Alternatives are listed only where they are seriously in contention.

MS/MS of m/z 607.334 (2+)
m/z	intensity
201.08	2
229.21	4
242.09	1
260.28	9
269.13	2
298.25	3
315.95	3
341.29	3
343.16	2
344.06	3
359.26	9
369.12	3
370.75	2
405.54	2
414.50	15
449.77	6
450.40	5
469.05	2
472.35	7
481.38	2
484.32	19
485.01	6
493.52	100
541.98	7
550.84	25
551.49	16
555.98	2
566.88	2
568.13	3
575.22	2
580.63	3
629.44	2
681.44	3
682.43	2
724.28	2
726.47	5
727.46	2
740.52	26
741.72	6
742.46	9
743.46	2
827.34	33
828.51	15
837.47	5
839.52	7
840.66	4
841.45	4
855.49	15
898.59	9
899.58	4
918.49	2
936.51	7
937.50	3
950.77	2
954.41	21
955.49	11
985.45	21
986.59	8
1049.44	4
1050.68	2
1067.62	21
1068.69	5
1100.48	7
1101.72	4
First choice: IDSASHMIVLK
Probability correct: 99%
Chemical formula: C53H92N14O16S | Intensity explained: 81% | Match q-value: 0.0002 | Organism: Bacillus subtilis | Observed mass: 1212.653 Da | Order not fixed by the main ion series: H6-M7
Peak identities:
201.08	2	a2
229.21	4	b2
242.09	1	n/a
260.28	9	y2
269.13	2	n/a
298.25	3	b3-H2O
315.95	3	n/a
341.29	3	y3-H2O
343.16	2	n/a
344.06	3	n/a
359.26	9	y3
369.12	3	b4-H2O
370.75	2	y6²⁺
405.54	2	n/a
414.50	15	y7²⁺
449.77	6	y8²⁺
450.40	5	n/a
469.05	2	n/a
472.35	7	y4
481.38	2	n/a
484.32	19	y9-H2O²⁺
485.01	6	n/a
493.52	100	y9²⁺
541.98	7	n/a
550.84	25	y10²⁺
551.49	16	n/a
555.98	2	n/a
566.88	2	n/a
568.13	3	n/a
575.22	2	n/a
580.63	3	n/a
629.44	2	n/a
681.44	3	n/a
682.43	2	n/a
724.28	2	b7-H2O
726.47	5	n/a
727.46	2	n/a
740.52	26	y6
741.72	6	y6 M+1
742.46	9	b7
743.46	2	b7 M+1
827.34	33	y7
828.51	15	y7 M+1
837.47	5	b8-H2O
839.52	7	n/a
840.66	4	n/a
841.45	4	n/a
855.49	15	b8
898.59	9	y8
899.58	4	y8 M+1
918.49	2	n/a
936.51	7	b9-H2O
937.50	3	b9-H2O M+1
950.77	2	n/a
954.41	21	b9
955.49	11	b9 M+1
985.45	21	y9
986.59	8	y9 M+1
1049.44	4	b10-H2O
1050.68	2	n/a
1067.62	21	b10
1068.69	5	b10 M+1
1100.48	7	y10
1101.72	4	n/a

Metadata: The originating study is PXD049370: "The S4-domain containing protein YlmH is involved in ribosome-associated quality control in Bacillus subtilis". Derived from Bacillus subtilis subsp. subtilis str. 168. The sample: strain: 168; material: cells; medium: LB; extract: anti-FLAG affinity pull-down, in-gel tryptic digest. The peptides result from digestion with trypsin. The instrument in this experiment was Q Exactive Plus. Fragment m/z values are accurate only to about 0.5.